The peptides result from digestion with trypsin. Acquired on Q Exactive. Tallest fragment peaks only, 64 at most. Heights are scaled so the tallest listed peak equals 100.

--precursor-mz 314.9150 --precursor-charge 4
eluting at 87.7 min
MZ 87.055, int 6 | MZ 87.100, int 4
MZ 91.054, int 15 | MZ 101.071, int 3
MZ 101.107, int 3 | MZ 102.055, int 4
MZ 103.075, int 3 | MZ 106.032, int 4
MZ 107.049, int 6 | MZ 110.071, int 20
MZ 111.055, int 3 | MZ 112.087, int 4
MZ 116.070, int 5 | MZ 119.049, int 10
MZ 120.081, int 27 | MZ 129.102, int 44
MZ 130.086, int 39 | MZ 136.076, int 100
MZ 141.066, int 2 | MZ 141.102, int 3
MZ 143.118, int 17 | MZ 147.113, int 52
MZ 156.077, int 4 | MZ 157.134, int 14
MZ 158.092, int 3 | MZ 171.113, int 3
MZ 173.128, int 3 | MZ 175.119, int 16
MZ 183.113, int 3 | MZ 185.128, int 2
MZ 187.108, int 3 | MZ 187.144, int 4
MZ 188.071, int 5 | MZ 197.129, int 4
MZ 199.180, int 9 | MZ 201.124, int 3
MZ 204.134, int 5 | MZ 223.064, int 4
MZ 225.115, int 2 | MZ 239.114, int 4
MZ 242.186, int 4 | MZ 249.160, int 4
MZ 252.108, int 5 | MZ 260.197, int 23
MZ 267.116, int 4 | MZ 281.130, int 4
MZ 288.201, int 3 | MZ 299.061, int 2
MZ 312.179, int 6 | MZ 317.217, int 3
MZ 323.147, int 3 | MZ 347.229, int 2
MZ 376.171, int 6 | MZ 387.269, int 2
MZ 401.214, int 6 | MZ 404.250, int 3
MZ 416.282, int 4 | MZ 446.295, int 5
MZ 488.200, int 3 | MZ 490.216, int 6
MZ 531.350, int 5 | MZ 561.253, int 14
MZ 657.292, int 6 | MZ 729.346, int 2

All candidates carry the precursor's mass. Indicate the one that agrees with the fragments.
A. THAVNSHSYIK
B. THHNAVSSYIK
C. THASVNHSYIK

Result: B, THHNAVSSYIK. Tally of matched b and y ions: 3 for A, 7 for B and 3 for C.

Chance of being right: 99%
Peak annotations:
87.055  N immonium
101.107  K immonium
110.071  H immonium
111.055  b2-H2O++
129.102  y1-H2O
130.086  y1-NH3
136.076  Y immonium
143.118  internal AV-CO
147.113  y1
171.113  internal AV
187.108  internal VS
239.114  b2
242.186  y2-H2O
252.108  internal HN
260.197  y2
281.130  b5++
323.147  internal HNA
376.171  b3
490.216  b4
561.253  b5
729.346  b7-H2O